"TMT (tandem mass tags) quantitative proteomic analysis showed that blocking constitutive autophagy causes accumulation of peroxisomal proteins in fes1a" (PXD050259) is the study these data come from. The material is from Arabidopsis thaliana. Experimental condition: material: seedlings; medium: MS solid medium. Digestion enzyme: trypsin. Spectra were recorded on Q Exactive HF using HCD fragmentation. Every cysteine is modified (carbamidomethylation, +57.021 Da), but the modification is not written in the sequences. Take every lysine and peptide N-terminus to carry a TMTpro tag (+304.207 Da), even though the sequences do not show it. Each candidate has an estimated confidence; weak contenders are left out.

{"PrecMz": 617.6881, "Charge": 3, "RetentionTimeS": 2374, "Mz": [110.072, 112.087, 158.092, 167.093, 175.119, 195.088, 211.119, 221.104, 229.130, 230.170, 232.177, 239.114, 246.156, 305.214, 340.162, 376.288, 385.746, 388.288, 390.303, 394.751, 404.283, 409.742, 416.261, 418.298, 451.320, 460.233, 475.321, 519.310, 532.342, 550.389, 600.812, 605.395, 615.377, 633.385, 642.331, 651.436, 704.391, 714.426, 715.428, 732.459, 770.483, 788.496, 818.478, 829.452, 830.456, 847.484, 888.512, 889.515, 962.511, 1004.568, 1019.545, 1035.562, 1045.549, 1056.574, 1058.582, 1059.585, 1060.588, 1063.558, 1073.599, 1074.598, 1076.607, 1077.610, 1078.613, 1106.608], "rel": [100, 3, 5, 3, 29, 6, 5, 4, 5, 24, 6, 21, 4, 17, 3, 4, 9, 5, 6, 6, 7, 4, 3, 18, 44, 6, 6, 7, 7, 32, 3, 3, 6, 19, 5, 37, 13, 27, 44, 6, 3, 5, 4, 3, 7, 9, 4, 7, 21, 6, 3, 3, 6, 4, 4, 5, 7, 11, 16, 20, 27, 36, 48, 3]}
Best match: LGGTVDDTHTVK (99%)
Modifications: only the fixed ones
Formula: C68[13C]14H137N17[15N]4O26
Theoretical neutral mass: 1850.0395 Da
Precursor mass error: +1.6 ppm
Cleavages seen: 11 of 11
Precursor neutral mass: 1850.042 Da
Peaks accounted for:
- 110.072: immonium H
- 451.320: y1
- 651.436: y3
- 550.389: y2
- 962.511: b7
- 239.114: TH internal
- 633.385: b4
- 418.298: b1
- 305.214: whole tag
- 1063.558: b8
- 385.746: y4-H2O++
- 847.484: b6
- 532.342: b3
- 1004.568: y6
- 390.303: a1
- 732.459: b5
- 615.377: b4-H2O
- 1045.549: b8-H2O
- 475.321: b2
- 394.751: y4++
- 642.331: b10-H2O++
- 211.119: TH-CO internal
- 788.496: y4
- 221.104: TH-H2O internal
- 605.395: a4
- 600.812: b9++
- 1035.562: a8
- 340.162: THT internal
- 770.483: y4-H2O
Likely co-fragmented peptide: VDGQLAVAR (2+, m/z 616.87): y1 175.119, y2 246.156, y4 416.261, b2 519.310, b4 704.391, y7 714.426, y8 829.452, b6 888.512